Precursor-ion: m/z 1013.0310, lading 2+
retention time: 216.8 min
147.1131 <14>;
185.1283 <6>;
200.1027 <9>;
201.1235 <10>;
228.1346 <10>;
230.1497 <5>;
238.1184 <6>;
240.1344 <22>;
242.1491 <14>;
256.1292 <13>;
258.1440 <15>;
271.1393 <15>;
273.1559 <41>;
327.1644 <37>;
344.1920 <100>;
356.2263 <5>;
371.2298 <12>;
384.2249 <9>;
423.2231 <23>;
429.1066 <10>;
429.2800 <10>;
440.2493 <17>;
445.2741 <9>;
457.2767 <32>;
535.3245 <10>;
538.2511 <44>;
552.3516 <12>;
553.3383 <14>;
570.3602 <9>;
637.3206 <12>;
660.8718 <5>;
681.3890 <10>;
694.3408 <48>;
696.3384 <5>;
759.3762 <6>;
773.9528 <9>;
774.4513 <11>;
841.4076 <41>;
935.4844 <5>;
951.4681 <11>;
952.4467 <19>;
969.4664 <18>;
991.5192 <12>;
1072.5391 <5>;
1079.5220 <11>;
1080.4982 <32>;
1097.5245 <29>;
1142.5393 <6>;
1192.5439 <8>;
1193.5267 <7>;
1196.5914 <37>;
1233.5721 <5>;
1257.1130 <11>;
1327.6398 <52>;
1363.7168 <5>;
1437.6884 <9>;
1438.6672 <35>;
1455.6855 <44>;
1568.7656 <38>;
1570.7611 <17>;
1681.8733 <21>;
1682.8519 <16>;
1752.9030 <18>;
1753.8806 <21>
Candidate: TK[+43.0058]ALLQMVQQFGVDFEK 0.55 / [+43.0058]-TKALLQMVQQFGVDFEK 0.40
These differ only in where the modification sits.
Matched peaks for the first candidate:
m/z 147.1131: y1 +K
m/z 423.2231: y3 +FE
m/z 538.2511: y4 +D
m/z 637.3206: y5 +V
m/z 694.3408: y6 +G
m/z 841.4076: y7 +F
m/z 969.4664: y8 +Q
m/z 1097.5245: y9 +Q
m/z 1196.5914: y10 +V
m/z 1327.6398: y11 +M
m/z 1455.6855: y12 +Q
m/z 1568.7656: y13 +L
m/z 1681.8733: y14 +L
m/z 1752.9030: y15 +A
m/z 273.1559: b2 +TK[+43.0058]
m/z 344.1920: b3 +A
m/z 457.2767: b4 +L
m/z 570.3602: b5 +L
m/z 258.1440: y2-H2O
m/z 952.4467: y8-NH3
m/z 1079.5220: y9-H2O
m/z 1080.4982: y9-NH3
m/z 1437.6884: y12-H2O
m/z 1438.6672: y12-NH3
m/z 256.1292: b2-NH3
m/z 327.1644: b3-NH3
m/z 440.2493: b4-NH3
m/z 552.3516: b5-H2O
m/z 553.3383: b5-NH3
m/z 681.3890: b6-NH3
m/z 429.2800: a4
m/z 185.1283: int AL
m/z 228.1346: int VQ
m/z 242.1491: int LQ
m/z 356.2263: int K[+43.0058]AL

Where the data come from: The sample material stems from Homo sapiens. Experimental condition: strain: LoVo. The enzyme used for digestion was trypsin. Note that fragmentation was by HCD.